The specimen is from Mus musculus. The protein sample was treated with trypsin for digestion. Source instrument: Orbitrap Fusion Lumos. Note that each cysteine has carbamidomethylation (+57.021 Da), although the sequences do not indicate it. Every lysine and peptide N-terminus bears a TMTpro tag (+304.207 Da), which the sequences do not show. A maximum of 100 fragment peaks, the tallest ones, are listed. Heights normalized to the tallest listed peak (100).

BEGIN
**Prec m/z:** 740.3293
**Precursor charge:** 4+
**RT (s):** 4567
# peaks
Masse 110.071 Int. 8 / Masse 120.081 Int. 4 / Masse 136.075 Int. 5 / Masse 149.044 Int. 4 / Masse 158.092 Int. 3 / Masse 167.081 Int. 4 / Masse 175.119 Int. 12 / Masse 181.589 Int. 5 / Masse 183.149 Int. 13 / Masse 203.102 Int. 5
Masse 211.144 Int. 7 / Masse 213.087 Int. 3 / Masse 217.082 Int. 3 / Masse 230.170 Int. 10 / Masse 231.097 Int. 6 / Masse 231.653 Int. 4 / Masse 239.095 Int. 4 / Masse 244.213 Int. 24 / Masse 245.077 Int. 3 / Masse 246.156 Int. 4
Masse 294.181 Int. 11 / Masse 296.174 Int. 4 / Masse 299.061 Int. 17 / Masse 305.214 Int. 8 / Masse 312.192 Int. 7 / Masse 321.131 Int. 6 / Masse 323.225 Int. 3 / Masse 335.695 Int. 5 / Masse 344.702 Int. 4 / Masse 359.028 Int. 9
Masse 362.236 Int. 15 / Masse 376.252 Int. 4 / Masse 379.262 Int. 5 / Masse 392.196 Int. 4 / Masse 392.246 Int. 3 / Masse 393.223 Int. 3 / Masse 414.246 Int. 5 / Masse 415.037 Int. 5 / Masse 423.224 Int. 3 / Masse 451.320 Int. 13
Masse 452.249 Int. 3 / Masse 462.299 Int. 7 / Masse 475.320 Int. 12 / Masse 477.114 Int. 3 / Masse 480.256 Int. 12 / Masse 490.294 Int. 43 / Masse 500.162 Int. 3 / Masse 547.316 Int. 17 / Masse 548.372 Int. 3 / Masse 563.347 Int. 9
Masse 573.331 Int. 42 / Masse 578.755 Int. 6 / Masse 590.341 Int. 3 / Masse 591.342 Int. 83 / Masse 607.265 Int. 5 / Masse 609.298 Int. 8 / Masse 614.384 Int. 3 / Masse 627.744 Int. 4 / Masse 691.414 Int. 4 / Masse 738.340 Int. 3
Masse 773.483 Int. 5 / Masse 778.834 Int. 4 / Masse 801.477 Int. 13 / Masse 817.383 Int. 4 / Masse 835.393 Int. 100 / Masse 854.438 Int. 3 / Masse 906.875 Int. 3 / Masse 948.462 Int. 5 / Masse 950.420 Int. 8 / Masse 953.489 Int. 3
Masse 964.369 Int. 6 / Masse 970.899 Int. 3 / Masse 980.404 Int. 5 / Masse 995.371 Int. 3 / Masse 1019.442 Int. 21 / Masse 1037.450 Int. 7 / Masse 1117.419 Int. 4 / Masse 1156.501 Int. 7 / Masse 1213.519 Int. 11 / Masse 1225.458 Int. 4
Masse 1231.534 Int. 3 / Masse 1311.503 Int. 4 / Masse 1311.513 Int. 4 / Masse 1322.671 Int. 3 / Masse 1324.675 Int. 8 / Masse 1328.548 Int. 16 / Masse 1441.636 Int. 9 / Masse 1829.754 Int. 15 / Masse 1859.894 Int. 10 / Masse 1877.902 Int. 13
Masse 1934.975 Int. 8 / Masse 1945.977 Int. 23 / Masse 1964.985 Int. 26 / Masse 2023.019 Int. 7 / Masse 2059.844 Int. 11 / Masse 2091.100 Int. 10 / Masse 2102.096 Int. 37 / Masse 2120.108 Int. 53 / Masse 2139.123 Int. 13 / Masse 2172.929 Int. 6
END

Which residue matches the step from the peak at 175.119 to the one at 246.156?
The interval measures 71.037 and matches alanine (A), residue mass 71.037.

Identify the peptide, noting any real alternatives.
1. GQTPLTEGSEDLDGHS[Phospho]DPEESFAR, probability 99%

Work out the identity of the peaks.
110.071 -> imm H, 120.081 -> imm F, 158.092 -> y1-NH3, 175.119 -> y1, 183.149 -> int(PL-CO), 203.102 -> int(TE-CO), 211.144 -> int(PL), 213.087 -> int(DP), 217.082 -> int(SE), 231.097 -> int(TE), 245.077 -> int(ED), 246.156 -> y2, 294.181 -> int(TPL-H2O), 305.214 -> cleaved tag, 312.192 -> int(TPL), 362.236 -> b1, 393.223 -> y3, 462.299 -> a2, 477.114 -> int(DGHS[Phospho]), 480.256 -> y4, 490.294 -> b2, 563.347 -> a3, 573.331 -> b3-H2O, 578.755 -> y10-H3PO4++, 591.342 -> b3, 607.265 -> y11-H3PO4++, 609.298 -> y5, 627.744 -> y10++, 738.340 -> y6, 773.483 -> a5, 778.834 -> y14-H3PO4++, 801.477 -> b5, 817.383 -> y7-H2O, 835.393 -> y7, 950.420 -> y8, 964.369 -> y17++, 1019.442 -> y9-H3PO4, 1117.419 -> y9, 1156.501 -> y10-H3PO4, 1213.519 -> y11-H3PO4, 1311.503 -> y11, 1328.548 -> y12-H3PO4, 1441.636 -> y13-H3PO4, 1829.754 -> y17-H3PO4, 2059.844 -> y19-H3PO4, 2172.929 -> y20-H3PO4

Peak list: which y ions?
y1, y2, y3, y4, y5, y6, y7, y8, y9, y10, y11 and y17.

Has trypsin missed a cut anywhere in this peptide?
Count: 0.

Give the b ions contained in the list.
b1, b2, b3 and b5.